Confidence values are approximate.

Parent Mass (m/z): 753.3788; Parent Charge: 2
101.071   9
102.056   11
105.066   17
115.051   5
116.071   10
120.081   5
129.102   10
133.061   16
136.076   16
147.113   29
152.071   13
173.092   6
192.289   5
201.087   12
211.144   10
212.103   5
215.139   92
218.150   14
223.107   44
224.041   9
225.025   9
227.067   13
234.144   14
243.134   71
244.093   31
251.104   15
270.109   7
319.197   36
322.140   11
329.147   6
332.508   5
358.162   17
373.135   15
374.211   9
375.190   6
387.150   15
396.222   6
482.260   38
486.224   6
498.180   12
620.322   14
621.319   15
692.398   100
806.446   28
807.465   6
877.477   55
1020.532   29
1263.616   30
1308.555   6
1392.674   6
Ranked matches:
1) IEDQE(me)ANPLYTAK, 90%
Mods: methylation on E5
Calculated monoisotopic mass: 1504.7409 Da
Error: +1.4 ppm
Bond coverage: 11 of 12
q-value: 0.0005
Measured neutral mass: 1504.743 Da
Residues whose order the peaks leave open: P8-L9
Fragment ions: y1 147.113; y2 218.150; y3 319.197; y4 482.260; y6 692.398; y7 806.446; y8 877.477; y9 1020.532; y11 1263.616; y12 1392.674; b2 243.134; b3 358.162; b4 486.224; y1-H2O 129.102; a2 215.139; internal TA 173.092; internal PL 211.144; internal NP 212.103; internal DQ 244.093; internal E(me)AN 329.147; internal EDQ 373.135; internal DQE(me) 387.150; internal ANPL 396.222; Q immonium 101.071; E immonium 102.056; Y immonium 136.076

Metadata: Sample species: Bacillus subtilis subsp. subtilis str. 168. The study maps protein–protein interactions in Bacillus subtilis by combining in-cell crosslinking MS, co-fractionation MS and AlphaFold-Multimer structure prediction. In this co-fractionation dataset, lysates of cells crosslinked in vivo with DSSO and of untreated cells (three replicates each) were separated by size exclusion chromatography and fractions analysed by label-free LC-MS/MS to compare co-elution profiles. Sample details: strain: 168. Digestion: trypsin. Acquisition was done on Q Exactive.